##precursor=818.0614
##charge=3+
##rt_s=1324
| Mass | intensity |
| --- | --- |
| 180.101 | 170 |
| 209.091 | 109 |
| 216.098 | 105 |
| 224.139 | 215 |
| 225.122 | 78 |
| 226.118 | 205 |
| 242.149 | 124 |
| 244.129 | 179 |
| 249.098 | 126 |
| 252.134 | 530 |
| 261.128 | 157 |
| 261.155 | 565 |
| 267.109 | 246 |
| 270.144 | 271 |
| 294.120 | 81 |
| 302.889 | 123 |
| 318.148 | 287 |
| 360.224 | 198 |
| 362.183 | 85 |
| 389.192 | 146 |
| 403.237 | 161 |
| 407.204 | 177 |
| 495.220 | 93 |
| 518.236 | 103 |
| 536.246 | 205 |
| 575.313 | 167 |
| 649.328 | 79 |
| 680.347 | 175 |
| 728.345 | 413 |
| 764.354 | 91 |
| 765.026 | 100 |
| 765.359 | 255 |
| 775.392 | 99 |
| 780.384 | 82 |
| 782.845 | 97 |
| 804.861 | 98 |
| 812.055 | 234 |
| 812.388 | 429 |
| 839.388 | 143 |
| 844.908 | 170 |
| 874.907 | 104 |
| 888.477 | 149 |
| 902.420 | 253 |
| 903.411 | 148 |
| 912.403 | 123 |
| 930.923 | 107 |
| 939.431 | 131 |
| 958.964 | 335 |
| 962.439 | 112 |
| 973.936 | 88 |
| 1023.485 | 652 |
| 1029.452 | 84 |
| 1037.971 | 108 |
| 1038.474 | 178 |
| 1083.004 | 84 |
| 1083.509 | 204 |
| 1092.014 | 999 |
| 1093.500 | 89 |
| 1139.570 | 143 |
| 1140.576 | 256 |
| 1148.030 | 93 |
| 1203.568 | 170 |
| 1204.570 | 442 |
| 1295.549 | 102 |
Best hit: (ac)-VQHELDEAEERADIAESQVNK (65%); else something else (35%)
Measured neutral mass: 2451.162 Da
Peak assignments: 261.155 [y2], 360.224 [y3], 575.313 [y5], 775.392 [y7], 888.477 [y8], 680.347 [y12(2+)], 780.384 [y14(2+)], 844.908 [y15(2+)], 902.420 [y16(2+)], 958.964 [y17(2+)], 1023.485 [y18(2+)], 1092.014 [y19(2+)], 728.345 [y19(3+)], 270.144 [b2], 407.204 [b3], 536.246 [b4], 649.328 [b5], 764.354 [b6], 782.845 [b13(2+)], 839.388 [b14(2+)], 874.907 [b15(2+)], 939.431 [b16(2+)], 244.129 [y2-NH3], 1083.004 [y19-H2O(2+)], 1083.509 [y19-NH3(2+)], 252.134 [b2-H2O], 389.192 [b3-H2O], 518.236 [b4-H2O], 930.923 [b16-NH3(2+)], 973.936 [b17-H2O(2+)], 1037.971 [b18-H2O(2+)], 242.149 [a2], 812.055 [p-H2O(3+)], 812.388 [p-NH3(3+)], 216.098 [int. SQ], 249.098 [int. HE-H2O], 267.109 [int. HE], 495.220 [int. HELD], 1038.474 [b18-H2O(2+) isotope]

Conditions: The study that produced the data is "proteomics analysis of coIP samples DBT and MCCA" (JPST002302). Sampled organism(s): Mus musculus. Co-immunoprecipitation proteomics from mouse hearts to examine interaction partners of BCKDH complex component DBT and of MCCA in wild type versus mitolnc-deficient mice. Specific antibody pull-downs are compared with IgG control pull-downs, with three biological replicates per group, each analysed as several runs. Experimental condition: treatment: IgG control pull-down. Proteolytic enzyme: trypsin. The peptide ions were fragmented by HCD; the mass spectrometer was Q Exactive.